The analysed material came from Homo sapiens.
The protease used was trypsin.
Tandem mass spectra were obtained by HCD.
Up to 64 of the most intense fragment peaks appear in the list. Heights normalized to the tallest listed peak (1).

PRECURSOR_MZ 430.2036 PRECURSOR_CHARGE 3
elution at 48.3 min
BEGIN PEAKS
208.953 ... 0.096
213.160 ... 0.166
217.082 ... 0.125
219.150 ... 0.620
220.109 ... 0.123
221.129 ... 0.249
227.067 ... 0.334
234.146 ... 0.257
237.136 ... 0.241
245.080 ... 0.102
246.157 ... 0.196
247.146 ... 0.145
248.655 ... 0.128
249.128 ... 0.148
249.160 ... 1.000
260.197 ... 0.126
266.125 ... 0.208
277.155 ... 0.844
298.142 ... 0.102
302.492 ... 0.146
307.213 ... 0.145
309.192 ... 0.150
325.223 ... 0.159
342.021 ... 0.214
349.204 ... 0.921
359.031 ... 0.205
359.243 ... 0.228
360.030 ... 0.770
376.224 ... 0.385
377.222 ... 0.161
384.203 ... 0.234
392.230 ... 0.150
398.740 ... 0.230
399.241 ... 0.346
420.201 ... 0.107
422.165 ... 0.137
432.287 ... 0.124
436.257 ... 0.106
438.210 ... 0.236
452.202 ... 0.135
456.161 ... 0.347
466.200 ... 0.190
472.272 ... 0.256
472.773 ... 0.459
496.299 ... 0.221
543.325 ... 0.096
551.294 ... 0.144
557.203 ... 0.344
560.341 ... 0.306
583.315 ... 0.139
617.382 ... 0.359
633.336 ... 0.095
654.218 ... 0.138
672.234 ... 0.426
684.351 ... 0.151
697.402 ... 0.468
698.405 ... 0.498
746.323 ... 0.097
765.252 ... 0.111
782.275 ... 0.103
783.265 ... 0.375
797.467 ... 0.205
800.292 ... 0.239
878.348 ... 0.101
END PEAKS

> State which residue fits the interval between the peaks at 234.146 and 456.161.
It works out to 222.015, which fits cysteine (C) with cysteinylation (residue mass 222.013).

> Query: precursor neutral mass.
First m/z − 1.00728, then × 3: 1287.589 Da.

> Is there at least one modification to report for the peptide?
Yes, modified as follows: cysteinylation on C8.

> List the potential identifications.
YIVLQDTC(+119.00)SK (confidence 90%)

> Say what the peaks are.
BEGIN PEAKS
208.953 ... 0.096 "unassigned"
213.160 ... 0.166 "unassigned"
217.082 ... 0.125 "unassigned"
219.150 ... 0.620 "unassigned"
220.109 ... 0.123 "unassigned"
221.129 ... 0.249 "unassigned"
227.067 ... 0.334 "unassigned"
234.146 ... 0.257 "y2"
237.136 ... 0.241 "unassigned"
245.080 ... 0.102 "unassigned"
246.157 ... 0.196 "unassigned"
247.146 ... 0.145 "unassigned"
248.655 ... 0.128 "unassigned"
249.128 ... 0.148 "unassigned"
249.160 ... 1.000 "a2"
260.197 ... 0.126 "unassigned"
266.125 ... 0.208 "unassigned"
277.155 ... 0.844 "b2"
298.142 ... 0.102 "unassigned"
302.492 ... 0.146 "unassigned"
307.213 ... 0.145 "unassigned"
309.192 ... 0.150 "unassigned"
325.223 ... 0.159 "unassigned"
342.021 ... 0.214 "unassigned"
349.204 ... 0.921 "unassigned"
359.031 ... 0.205 "unassigned"
359.243 ... 0.228 "unassigned"
360.030 ... 0.770 "unassigned"
376.224 ... 0.385 "b3"
377.222 ... 0.161 "unassigned"
384.203 ... 0.234 "unassigned"
392.230 ... 0.150 "unassigned"
398.740 ... 0.230 "unassigned"
399.241 ... 0.346 "unassigned"
420.201 ... 0.107 "unassigned"
422.165 ... 0.137 "unassigned"
432.287 ... 0.124 "unassigned"
436.257 ... 0.106 "unassigned"
438.210 ... 0.236 "unassigned"
452.202 ... 0.135 "unassigned"
456.161 ... 0.347 "y3"
466.200 ... 0.190 "unassigned"
472.272 ... 0.256 "unassigned"
472.773 ... 0.459 "unassigned"
496.299 ... 0.221 "unassigned"
543.325 ... 0.096 "unassigned"
551.294 ... 0.144 "unassigned"
557.203 ... 0.344 "y4"
560.341 ... 0.306 "unassigned"
583.315 ... 0.139 "unassigned"
617.382 ... 0.359 "unassigned"
633.336 ... 0.095 "unassigned"
654.218 ... 0.138 "y5-H2O"
672.234 ... 0.426 "y5"
684.351 ... 0.151 "unassigned"
697.402 ... 0.468 "unassigned"
698.405 ... 0.498 "unassigned"
746.323 ... 0.097 "unassigned"
765.252 ... 0.111 "unassigned"
782.275 ... 0.103 "y6-H2O"
783.265 ... 0.375 "y6-NH3"
797.467 ... 0.205 "unassigned"
800.292 ... 0.239 "y6"
878.348 ... 0.101 "unassigned"
END PEAKS